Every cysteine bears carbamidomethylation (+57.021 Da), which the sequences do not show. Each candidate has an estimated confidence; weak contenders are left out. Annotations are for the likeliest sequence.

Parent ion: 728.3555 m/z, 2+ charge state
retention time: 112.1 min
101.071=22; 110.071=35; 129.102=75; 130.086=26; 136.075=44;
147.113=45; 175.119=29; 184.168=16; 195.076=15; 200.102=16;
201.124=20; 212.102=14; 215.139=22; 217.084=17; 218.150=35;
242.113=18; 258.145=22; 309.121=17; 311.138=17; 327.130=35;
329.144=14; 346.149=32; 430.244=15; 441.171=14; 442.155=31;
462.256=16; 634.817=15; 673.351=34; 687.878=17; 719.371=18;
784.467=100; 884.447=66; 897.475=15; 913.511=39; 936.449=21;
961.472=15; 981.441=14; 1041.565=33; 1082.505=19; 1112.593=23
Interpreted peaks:
y_1 +K 147.113
y_4 +EVS 462.256
y_6 +PN 673.351
y_8 +PN 884.447
y_1-H2O 129.102
y_1-NH3 130.086
b_3-NH3 327.130
b_4-H2O 441.171
b_4-NH3 442.155
a_1 101.071
Interpretation: QSQDLPNPNEVSK, probable, 90%
Elemental formula: C60H98N18O24
Theoretical neutral mass: 1454.7001 Da
Precursor error: -2.5 ppm
Bond coverage: 4 of 12
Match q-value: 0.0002
Protein: Zgc:165423 (zgc:165423, F1Q9Z9)
Residues whose order the peaks leave open: Q1-L5, P6-N7, P8-N9, E10-S12

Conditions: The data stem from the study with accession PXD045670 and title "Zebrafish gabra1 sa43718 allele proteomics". The sample analysed here came from Danio rerio. Experimental condition: material: whole brain homogenate. Enzyme: trypsin. Note that the instrument was Q Exactive.